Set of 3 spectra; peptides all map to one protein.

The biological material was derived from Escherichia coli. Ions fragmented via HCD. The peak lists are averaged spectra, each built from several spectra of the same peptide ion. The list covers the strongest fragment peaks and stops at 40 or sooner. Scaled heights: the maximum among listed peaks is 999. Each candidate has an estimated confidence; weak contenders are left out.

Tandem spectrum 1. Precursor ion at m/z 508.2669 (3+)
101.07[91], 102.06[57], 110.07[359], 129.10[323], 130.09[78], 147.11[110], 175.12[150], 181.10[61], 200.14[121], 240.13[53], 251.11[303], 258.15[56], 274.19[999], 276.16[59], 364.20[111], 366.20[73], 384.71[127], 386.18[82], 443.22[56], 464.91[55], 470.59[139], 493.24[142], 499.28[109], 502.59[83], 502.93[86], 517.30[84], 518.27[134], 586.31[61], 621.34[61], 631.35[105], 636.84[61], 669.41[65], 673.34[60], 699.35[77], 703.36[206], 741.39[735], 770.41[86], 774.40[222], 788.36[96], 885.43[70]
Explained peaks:
147.11	y(1) +K
276.16	y(2) +E
517.30	y(4) +LQ
703.36	y(6) +GE
774.40	y(7) +A
636.84	y(11)^2
251.11	b(2) +AH[+42.0106]
364.20	b(3) +I
493.24	b(4) +E
621.34	b(5) +K
129.10	y(1)-18
130.09	y(1)-17
258.15	y(2)-18
885.43	y(8)-17
443.22	y(8)-17^2
366.20	b(6)-18^2
502.59	prec-17^3
101.07	imm. Q
102.06	imm. E
110.07	imm. H
502.93	prec-17^3 isotope
Candidate: AH[+42.0106]IEKQAGELQEK 99%

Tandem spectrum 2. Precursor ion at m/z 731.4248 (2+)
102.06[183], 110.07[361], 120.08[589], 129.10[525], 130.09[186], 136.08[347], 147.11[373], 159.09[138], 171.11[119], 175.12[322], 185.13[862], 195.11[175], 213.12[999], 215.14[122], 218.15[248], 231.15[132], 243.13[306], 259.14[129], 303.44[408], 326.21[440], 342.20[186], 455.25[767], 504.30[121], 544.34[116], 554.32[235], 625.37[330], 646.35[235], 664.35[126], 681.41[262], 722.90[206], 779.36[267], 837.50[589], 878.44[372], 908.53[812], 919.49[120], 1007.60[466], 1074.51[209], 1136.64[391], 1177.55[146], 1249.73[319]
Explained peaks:
147.11	y(1) +K
218.15	y(2) +A
544.34	y(5) +NVL
681.41	y(6) +H
837.50	y(8) +GV
908.53	y(9) +A
1007.60	y(10) +V
504.30	y(10)^2
1136.64	y(11) +E
1249.73	y(12) +L
213.12	b(2) +[+42.0106]-AV
326.21	b(3) +L
455.25	b(4) +E
554.32	b(5) +V
129.10	y(1)-18
130.09	y(1)-17
195.11	b(2)-18
185.13	a(2)
171.11	internal VA
215.14	internal LE-28
243.13	internal LE
342.20	internal VLE
102.06	imm. E
110.07	imm. H
Candidate: [+42.0106]-AVLEVAGVHNVLAK 99%

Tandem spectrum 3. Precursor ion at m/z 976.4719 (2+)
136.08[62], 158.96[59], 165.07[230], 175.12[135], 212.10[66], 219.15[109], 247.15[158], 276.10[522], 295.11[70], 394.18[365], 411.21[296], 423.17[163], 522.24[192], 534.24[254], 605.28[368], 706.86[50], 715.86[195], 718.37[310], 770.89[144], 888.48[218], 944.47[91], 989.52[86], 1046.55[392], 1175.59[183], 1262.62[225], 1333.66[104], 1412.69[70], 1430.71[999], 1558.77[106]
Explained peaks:
175.12	y(1) +R
534.24	y(5)
605.28	y(6) +A
718.37	y(7) +I
888.48	y(9) +GI
989.52	y(10) +T
1046.55	y(11) +G
1175.59	y(12) +E
1262.62	y(13) +S
1333.66	y(14) +A
1430.71	y(15) +P
715.86	y(15)^2
1558.77	y(16) +Q
247.15	b(2) +VF
394.18	b(3) +M[+15.9949]
522.24	b(4) +Q
1412.69	y(15)-18
706.86	y(15)-18^2
770.89	y(16)-18^2
219.15	a(2)
944.47	prec-64^2
276.10	internal M[+15.9949]Q
295.11	internal FM[+15.9949]
423.17	internal FM[+15.9949]Q
Candidate: VFM[+15.9949]QPASEGTGIIAGGAM[+43.0058]R 99%

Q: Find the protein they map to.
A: Small ribosomal subunit protein uS5 (rpsE, P0A7W1).

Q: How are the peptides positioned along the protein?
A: AHIEKQAGELQEK (2-14), VFMQPASEGTGIIAGGAMR (94-112), AVLEVAGVHNVLAK (113-126).

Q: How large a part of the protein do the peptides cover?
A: Sequence coverage: 46/167 residues, 28%.